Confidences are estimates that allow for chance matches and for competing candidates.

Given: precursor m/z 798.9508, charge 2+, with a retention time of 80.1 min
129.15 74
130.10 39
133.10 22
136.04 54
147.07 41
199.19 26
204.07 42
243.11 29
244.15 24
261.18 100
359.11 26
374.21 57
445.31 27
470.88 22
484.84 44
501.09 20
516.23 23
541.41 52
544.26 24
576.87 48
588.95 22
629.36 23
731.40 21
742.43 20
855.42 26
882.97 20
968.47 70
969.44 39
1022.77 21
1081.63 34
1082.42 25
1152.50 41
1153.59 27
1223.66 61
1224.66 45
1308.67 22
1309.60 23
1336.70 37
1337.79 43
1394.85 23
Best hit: MRYVAAYLLAALGGK, 99%
PTMs: none
Chemical formula: C74H121N19O18S
Theoretical neutral mass: 1595.8858 Da
Error: +0.8 ppm
Intensity explained: 72%
Cleavages seen: 9 of 14
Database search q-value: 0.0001
From protein: Large ribosomal subunit protein P2 (rplp2l.S, A4FVF5)
Position in protein: 1-15
Neutral mass: 1595.887 Da
Residues whose order the peaks leave open: M1-R2, Y3-Y7
Matched peaks: 129.15 y1-H2O, 136.04 Y immonium, 147.07 y1, 204.07 y2, 243.11 y3-H2O, 261.18 y3, 374.21 y4, 445.31 y5, 484.84 b8^2+, 516.23 y6, 541.41 b9^2+, 576.87 b10^2+, 629.36 y7, 742.43 y8, 855.42 b7, 968.47 b8, 969.44 b8 iso1, 1081.63 b9, 1152.50 b10, 1153.59 b10 iso1, 1223.66 b11, 1224.66 b11 iso1, 1309.60 y13, 1336.70 b12

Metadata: Biological source: Xenopus laevis. Proteins were proteolysed with trypsin. The spectra come from Orbitrap Fusion, and fragmentation was by HCD. MS2 resolution: low (0.5 m/z tolerance).